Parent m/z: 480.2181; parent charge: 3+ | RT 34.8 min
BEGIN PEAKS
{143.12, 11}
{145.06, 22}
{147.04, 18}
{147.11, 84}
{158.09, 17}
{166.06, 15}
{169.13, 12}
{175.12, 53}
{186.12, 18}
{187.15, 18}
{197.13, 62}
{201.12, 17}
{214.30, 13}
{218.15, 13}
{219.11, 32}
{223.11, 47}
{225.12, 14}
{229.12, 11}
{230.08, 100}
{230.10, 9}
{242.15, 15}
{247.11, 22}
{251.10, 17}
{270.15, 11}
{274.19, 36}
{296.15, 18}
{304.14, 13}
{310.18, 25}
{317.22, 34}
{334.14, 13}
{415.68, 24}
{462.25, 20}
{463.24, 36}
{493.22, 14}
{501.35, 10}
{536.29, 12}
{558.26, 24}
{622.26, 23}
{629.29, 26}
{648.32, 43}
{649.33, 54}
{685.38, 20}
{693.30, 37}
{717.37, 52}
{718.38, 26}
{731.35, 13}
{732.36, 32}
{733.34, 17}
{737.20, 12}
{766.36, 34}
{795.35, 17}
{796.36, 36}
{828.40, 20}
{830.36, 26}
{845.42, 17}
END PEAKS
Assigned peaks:
145.06: b2
158.09: y1-NH3
175.12: y1
247.11: y4++
304.14: y2-H2O
415.68: y7++
493.22: y4
558.26: y5-CH4SO
622.26: y5
693.30: y6
766.36: y7-CH4SO
830.36: y7
Top candidate: GSSYTIHAEGNM(+15.99)R
Estimated confidence: firm
Matched intensity: 22%
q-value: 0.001
Species: Rattus norvegicus
Precursor neutral mass: 1437.632 Da

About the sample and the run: The sample derives from Rattus norvegicus. Digest: trypsin. Acquired on Q Exactive with HCD.